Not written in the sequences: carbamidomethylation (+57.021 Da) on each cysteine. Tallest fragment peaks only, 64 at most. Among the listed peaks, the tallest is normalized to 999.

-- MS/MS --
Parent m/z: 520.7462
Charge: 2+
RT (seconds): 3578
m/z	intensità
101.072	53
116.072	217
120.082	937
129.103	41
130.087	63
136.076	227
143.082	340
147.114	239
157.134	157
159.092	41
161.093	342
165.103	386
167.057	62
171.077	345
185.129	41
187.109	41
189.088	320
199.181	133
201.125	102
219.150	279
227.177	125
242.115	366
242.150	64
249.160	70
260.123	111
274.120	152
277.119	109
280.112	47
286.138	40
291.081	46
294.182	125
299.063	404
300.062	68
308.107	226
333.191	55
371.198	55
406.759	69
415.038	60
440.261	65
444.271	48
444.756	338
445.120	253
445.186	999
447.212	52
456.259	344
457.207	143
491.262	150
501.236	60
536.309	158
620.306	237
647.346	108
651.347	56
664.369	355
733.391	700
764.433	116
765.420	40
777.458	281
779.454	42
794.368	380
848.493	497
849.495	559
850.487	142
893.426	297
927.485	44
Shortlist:
  FCLESAWK (prob. 99%)
Modifications: only the fixed ones | Chemical formula: C48H69N11O13S | Theoretical neutral mass: 1039.4797 Da | Precursor error: -1.8 ppm | Bonds covered: 6 of 7 | Protein match: Alpha-2-macroglobulin (A2M, P01023) | Residues: 1126-1133 | Precursor neutral mass: 1039.478 Da | Residues whose order the peaks leave open: S5-A6
Fragment matches: 147.114 [y(1)], 333.191 [y(2)], 491.262 [y(4)], 620.306 [y(5)], 733.391 [y(6)], 893.426 [y(7)], 447.212 [y(7)^2], 308.107 [b(2)], 129.103 [y(1)-18], 130.087 [y(1)-17], 280.112 [a(2)], 120.082 [imm F], 159.092 [imm W]

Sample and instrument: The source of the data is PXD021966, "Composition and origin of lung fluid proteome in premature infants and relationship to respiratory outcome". Derived from Homo sapiens. Experimental condition: material: tracheal aspirate; clinical group: intubated premature infant with lung injury. The protease here was trypsin. Peptides were fragmented with HCD and the spectra were recorded on Q Exactive.